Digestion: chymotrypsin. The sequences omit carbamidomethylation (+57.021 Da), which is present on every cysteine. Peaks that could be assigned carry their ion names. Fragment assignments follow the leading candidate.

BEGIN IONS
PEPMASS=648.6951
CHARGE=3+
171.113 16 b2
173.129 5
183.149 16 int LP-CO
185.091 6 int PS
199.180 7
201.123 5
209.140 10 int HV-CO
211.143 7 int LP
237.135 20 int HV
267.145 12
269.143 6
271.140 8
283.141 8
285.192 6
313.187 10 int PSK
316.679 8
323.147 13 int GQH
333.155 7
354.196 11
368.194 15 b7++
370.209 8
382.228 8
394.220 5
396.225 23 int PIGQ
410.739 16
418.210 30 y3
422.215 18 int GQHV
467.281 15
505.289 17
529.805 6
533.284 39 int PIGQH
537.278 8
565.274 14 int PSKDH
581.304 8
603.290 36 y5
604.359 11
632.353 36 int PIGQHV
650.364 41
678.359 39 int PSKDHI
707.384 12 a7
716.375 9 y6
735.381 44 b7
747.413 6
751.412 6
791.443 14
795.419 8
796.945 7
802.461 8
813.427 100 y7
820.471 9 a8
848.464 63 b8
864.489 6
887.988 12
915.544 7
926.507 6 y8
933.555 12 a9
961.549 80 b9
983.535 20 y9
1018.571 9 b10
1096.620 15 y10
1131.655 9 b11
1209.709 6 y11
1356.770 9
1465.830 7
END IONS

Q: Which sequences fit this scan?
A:
1) GLPSKDHILGLPIGQHVY | very strong, 99%

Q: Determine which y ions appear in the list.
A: y3, y5, y6, y7, y8, y9, y10 and y11.